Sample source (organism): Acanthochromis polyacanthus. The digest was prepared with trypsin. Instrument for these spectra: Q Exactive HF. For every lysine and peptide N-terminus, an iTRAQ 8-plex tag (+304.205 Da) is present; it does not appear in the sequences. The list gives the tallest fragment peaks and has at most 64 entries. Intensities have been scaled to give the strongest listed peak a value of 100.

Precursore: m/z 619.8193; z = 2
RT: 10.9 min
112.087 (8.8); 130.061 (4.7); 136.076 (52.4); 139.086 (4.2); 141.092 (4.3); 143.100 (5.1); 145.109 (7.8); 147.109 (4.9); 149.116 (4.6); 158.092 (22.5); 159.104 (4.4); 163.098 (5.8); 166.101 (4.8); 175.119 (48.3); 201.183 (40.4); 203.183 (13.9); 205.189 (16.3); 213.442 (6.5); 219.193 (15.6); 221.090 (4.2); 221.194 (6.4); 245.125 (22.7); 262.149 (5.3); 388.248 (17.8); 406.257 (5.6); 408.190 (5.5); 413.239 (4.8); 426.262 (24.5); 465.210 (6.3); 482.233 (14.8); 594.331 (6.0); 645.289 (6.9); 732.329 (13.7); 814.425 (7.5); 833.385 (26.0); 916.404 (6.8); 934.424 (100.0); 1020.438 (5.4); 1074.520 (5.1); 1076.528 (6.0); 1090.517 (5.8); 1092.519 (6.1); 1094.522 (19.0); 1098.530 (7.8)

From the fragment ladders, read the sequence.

With m/z 619.8193 and charge 2+, the precursor has a neutral mass of 1237.624 Da.

y series, reading in from the C-terminus, initial value water plus a proton (19.018):
y1 175.119: +156.101 = R
y2 262.149: +87.030 = S
y4 482.233: +220.084 = a gap that may be G + Y (this step gives no order)
y5 645.289: +163.056 = Y
y6 732.329: +87.040 = S
y7 833.385: +101.056 = T
From the final y ion to the whole peptide (MH+): 405.25 = T with the terminal +304.21

Reading from the N-terminal end, the b series starts at a proton (1.007):
b1 406.257: +405.250 = T with the terminal +304.21
b3 594.331: +188.074 = a gap that may be G + M, or S + T (this step gives no order)
b5 814.425: +220.094 = a gap that may be G + Y (this step gives no order)
Taking water and the last b ion from MH+ leaves 406.20 = an unassigned stretch

Between the cleavages of b 814.425 and y 482.233, by the precursor mass: 57.02 = G
Between the cleavages of b 814.425 and y 262.149, by the precursor mass: 163.06 = Y

Peptide: TTSYGYSR | calculated mass: 1237.625 Da.

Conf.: 0.99
Ion assignments:
112.09 → immonium R-NH3
136.08 → immonium Y
158.09 → y1-NH3
175.12 → y1
245.13 → y2-NH3
262.15 → y2
406.26 → b1
408.19 → y3-NH3
465.21 → y4-NH3
482.23 → y4
594.33 → b3
645.29 → y5
732.33 → y6
814.43 → b5
833.39 → y7